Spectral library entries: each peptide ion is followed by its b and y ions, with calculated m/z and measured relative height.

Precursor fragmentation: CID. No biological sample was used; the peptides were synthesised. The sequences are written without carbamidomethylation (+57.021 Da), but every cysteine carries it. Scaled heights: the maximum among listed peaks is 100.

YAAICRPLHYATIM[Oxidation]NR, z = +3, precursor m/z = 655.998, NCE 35
235.108 14 b2
275.144 3 y4^2
289.162 2 y2
306.145 14 b3
325.668 3 y5^2
361.187 1 y6^2
368.184 3 b6^2
416.710 2 b7^2
419.229 5 b4
436.197 5 y3
473.252 6 b8^2
511.248 16 y8^2
541.782 72 b9^2
549.281 11 y4
567.790 8 y9^2
616.316 13 y10^2
623.313 68 b10^2
650.329 39 y5
658.832 1 b11^2
694.367 11 y11^2
709.356 9 b12^2
721.366 35 y6
735.361 7 b6
765.898 7 b13^2
774.382 63 y12^2
830.924 46 y13^2
832.413 11 b7
839.416 4 b14^2
866.443 100 y14^2
884.429 31 y7
896.437 5 b15^2
901.961 13 y15^2
945.497 12 b8
1021.488 2 y8
1082.556 6 b9
1134.572 1 y9
1231.625 1 y10

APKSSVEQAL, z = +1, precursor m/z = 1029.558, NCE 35
297.192 1 b3
331.198 1 y3
384.224 2 b4
460.240 1 y4
471.256 2 b5
559.309 1 y5
570.325 18 b6
646.341 2 y6
699.367 28 b7
733.373 4 y7
827.426 51 b8
861.468 64 y8
898.463 100 b9
958.520 5 y9

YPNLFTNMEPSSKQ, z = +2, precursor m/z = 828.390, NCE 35
261.123 3 b2
275.171 4 y2
362.203 5 y3
375.166 7 b3
449.235 3 y4
488.250 9 b4
511.235 5 y9^2
546.288 100 y5
584.769 2 y10^2
635.319 12 b5
641.311 1 y11^2
675.331 11 y6
698.332 6 y12^2
736.366 9 b6
746.859 22 y13^2
755.356 5 b13^2
806.371 23 y7
850.409 6 b7
920.414 21 y8
981.450 7 b8
1021.462 38 y9
1110.492 62 b9
1168.530 46 y10
1207.545 3 b10
1281.614 9 y11
1294.577 7 b11
1381.609 8 b12
1395.657 10 y12
1492.710 2 y13
1509.704 12 b13

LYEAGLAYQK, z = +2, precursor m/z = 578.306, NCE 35
275.171 3 y2
277.155 32 b2
311.682 1 y5^2
340.192 1 y6^2
375.711 1 y7^2
406.197 15 b3
438.235 18 y3
440.232 2 y8^2
477.234 18 b4
509.272 30 y4
521.764 7 y9^2
534.256 5 b5
622.356 9 y5
647.340 17 b6
679.377 45 y6
718.377 14 b7
750.414 49 y7
879.457 100 y8
881.440 7 b8
1009.499 11 b9
1042.520 5 y9

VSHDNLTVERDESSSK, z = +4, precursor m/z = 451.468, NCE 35
147.113 1 y1
187.108 2 b2
204.608 1 y4^2
220.100 1 b4^2
234.145 1 y2
269.129 1 y5^2
270.131 1 y7^3
277.122 1 b5^2
321.177 2 y3
324.167 1 b3
326.643 1 y6^2
333.664 10 b6^2
346.168 10 y9^3
384.188 14 b7^2
384.532 14 b10^3
404.693 2 y7^2
408.209 2 y4
417.546 2 y11^3
422.874 10 b11^3
433.722 2 b8^2
439.194 2 b4
455.560 1 y12^3
465.888 1 b12^3
469.215 21 y8^2
493.902 1 y13^3
494.899 1 b13^3
498.243 1 b9^2
518.749 66 y9^2
523.909 1 b14^3
537.251 1 y5
539.589 2 y14^3
552.920 6 b15^3
553.237 6 b5
568.599 10 y15^3
569.273 100 y10^2
576.294 1 b10^2
625.815 2 y11^2
652.278 1 y6
666.321 8 b6
682.836 1 y12^2
698.329 1 b12^2
740.350 1 y13^2
741.845 1 b13^2
767.368 3 b7
808.380 1 y7
866.437 1 b8
1036.491 1 y9

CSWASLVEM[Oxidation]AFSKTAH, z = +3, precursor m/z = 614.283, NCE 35
227.114 1 y2
228.632 1 y4^2
248.070 9 b2
272.148 2 y5^2
328.162 2 y3
345.682 2 y6^2
381.201 1 y7^2
434.149 11 b3
454.718 4 y8^2
456.257 4 y4
505.186 5 b4
519.240 10 y9^2
543.289 6 y5
568.774 10 y10^2
592.218 4 b5
625.316 6 y11^2
668.832 47 y12^2
690.357 4 y6
704.350 66 y13^2
705.302 18 b6
757.344 1 b13^2
761.394 3 y7
797.390 100 y14^2
804.371 2 b7
807.868 2 b14^2
840.906 12 y15^2
843.387 1 b15^2
908.429 2 y8
933.413 1 b8
1037.472 1 y9
1080.449 1 b9
1136.541 1 y10
1151.486 1 b10
1249.625 1 y11
1298.554 1 b11